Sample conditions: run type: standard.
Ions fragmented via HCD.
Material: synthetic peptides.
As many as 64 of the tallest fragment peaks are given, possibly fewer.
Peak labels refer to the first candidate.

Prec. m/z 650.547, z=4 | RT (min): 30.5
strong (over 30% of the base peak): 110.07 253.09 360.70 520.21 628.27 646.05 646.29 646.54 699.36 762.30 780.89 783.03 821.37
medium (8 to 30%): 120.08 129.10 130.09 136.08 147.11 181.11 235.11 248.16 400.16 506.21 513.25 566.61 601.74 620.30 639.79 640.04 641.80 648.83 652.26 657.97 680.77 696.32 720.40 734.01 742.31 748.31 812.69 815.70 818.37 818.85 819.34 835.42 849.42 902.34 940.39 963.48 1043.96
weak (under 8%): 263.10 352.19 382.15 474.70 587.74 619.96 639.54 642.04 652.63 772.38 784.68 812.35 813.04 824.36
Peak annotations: immonium H (110.07) | y6++ (360.70) | p-NH3++++ (646.29) | p-NH3++++ isotope (646.54) | b2 (253.09) | y13++ (780.89) | y12++ (699.36) | b8++ (520.21) | b12++ (762.30) | p-H2O++++ (646.05) | y19+++ (783.03) | y20+++ (821.37) | b5 (628.27) | y16+++ (657.97) | y1 (147.11) | b11++ (680.77) | y1-H2O (129.10) | y11++ (648.83) | b7 (902.34) | y14++ (849.42) | immonium Y (136.08) | b9++ (601.74) | y7 (835.42) | b15++ (940.39) | y1-NH3 (130.09) | y18+++ (734.01) | y6 (720.40) | b13++ isotope (819.34) | y8 (963.48) | b10++ (652.26) | y14+++ (566.61) | y17+++ (696.32) | b3 (400.16) | y17++ (1043.96) | b13++ (818.85) | b6 (742.31) | b4 (513.25) | y2 (248.16) | int DF-CO (235.11) | immonium F (120.08) | int DF (263.10) | y6-NH3++ (352.19) | y13-NH3++ (772.38) | b19+++ (784.68) | b3-H2O (382.15) | y15+++ (619.96)
Candidate: HDFLDNC(+57.02)HYTGYLQDQRSTTK
Assignment confidence: 99%
Elemental formula: C111H163N33O38S; Theoretical neutral mass: 2598.1557 Da; Order taken from the database: Q16-T19